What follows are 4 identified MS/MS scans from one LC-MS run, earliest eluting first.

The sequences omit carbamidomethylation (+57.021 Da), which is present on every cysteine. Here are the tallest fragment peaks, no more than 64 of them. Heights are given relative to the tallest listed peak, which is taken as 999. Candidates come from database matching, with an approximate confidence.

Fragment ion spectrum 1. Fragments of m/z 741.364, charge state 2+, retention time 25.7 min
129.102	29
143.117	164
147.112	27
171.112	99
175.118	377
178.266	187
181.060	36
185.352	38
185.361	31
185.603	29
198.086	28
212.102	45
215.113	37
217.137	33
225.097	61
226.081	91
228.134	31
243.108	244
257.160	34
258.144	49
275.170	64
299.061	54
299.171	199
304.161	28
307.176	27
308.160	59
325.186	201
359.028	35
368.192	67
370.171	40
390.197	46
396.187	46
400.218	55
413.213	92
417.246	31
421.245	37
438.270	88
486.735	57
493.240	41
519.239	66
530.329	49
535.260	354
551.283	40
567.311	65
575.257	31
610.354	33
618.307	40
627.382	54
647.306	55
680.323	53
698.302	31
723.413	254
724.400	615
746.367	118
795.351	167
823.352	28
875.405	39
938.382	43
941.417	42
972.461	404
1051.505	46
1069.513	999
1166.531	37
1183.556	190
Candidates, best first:
- AVQNPPEGAVEDQK (99%)
Assigned peaks:
147.112 y1
275.170 y2
390.197 y3
519.239 y4
618.307 y5
746.367 y7
875.405 y8
972.461 y9
486.735 y9 2+
1069.513 y10
535.260 y10 2+
1183.556 y11
171.112 b2
299.171 b3
413.213 b4
129.102 y1-H2O
257.160 y2-H2O
258.144 y2-NH3
1051.505 y10-H2O
1166.531 y11-NH3
647.306 y12-H2O 2+
396.187 b4-NH3
493.240 b5-NH3
143.117 a2
212.102 int NP
215.113 int QN-CO
228.134 int VQ
243.108 int QN
551.283 int PPEGAV

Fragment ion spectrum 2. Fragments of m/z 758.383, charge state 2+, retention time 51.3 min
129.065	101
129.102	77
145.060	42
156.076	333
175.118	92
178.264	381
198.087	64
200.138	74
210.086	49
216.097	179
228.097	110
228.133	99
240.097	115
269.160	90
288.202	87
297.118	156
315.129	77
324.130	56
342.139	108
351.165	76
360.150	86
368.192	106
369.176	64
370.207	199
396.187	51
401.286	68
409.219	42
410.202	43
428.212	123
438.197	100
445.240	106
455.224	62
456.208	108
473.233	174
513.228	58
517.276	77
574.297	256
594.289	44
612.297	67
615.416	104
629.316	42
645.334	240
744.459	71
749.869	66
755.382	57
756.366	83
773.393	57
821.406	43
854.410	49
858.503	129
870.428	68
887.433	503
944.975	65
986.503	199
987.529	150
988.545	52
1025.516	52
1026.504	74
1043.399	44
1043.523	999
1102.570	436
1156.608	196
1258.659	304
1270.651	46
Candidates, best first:
- EQGVDENETLLLR (99%)
Assigned peaks:
175.118 y1
288.202 y2
401.286 y3
615.416 y5
744.459 y6
858.503 y7
1102.570 y9
1258.659 y11
315.129 b3
240.097 b2-H2O
297.118 b3-H2O
396.187 b4-H2O
749.869 prec-NH3 2+

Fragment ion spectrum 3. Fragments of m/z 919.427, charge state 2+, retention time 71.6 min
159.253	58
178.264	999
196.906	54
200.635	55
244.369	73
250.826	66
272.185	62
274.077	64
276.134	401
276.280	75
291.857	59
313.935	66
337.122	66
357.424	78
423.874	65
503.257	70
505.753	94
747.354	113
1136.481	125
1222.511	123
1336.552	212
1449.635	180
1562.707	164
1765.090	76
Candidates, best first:
- FQILNSSEGDWWEAR (90%)
Assigned peaks:
747.354 y5
1222.511 y10
1336.552 y11
1449.635 y12
1562.707 y13
276.134 b2

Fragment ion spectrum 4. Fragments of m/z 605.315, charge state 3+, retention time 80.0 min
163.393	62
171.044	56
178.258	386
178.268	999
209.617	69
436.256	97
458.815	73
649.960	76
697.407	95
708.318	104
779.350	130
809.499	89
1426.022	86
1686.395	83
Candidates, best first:
- HPYFYAPELLFFAAK (90%)
Assigned peaks:
436.256 y4
809.499 y7
708.318 b5
779.350 b6

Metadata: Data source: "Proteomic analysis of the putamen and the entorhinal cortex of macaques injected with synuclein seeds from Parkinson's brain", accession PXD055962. Baboons were injected in the striatum with small or large alpha-synuclein proteopathic seeds purified from Parkinson's disease brains to study prion-like spreading in primates. Proteomics of the putamen (local) and entorhinal cortex (distant) was performed to assess temporal and spatial responses to seed injection. Putamen and entorhinal cortex patches lysed in RIPA; 5 µg protein short SDS-PAGE, in-gel trypsin digestion, peptide extraction; label-free LC-MS/MS on Orbitrap Fusion Lumos. Experimental condition: organism: Papio (baboon). The protease used was trypsin. These are HCD spectra acquired on Orbitrap Fusion Lumos.